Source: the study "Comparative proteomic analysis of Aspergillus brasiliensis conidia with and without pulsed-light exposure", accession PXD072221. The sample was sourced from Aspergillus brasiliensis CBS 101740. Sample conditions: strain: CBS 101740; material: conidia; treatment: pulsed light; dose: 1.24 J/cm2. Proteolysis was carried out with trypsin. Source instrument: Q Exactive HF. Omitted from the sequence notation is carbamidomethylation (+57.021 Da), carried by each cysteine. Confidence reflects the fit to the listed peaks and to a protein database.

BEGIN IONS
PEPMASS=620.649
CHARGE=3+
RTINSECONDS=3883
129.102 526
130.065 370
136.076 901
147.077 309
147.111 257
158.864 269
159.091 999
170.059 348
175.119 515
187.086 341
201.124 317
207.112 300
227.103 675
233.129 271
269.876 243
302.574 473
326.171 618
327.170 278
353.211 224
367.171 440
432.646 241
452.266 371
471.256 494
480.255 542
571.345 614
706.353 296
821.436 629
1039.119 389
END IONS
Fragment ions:
  147.111 y(1)+ +K
  571.345 y(5)+
  821.436 y(7)+ +SY
  367.171 b(4)+
  480.255 b(5)+ +I
  706.353 b(7)+ +PE
  129.102 y(1)-H2O+
  326.171 int(PEV)
  136.076 immonium Y
  159.091 immonium W
Interpretation: TGAHIPEWFSYPEVVK
Est. probability: 0.90
Elemental formula: C89H126N20O24; Calculated mass: 1858.9254 Da; From protein: Sulfate adenylyltransferase (MET3, A0A1L9V2V9); Residues: 368-383; Taxon: Aspergillus brasiliensis; Residues the ladder does not order: T1-H4, P6-E7, W8-F9, S10-Y11, P12-V15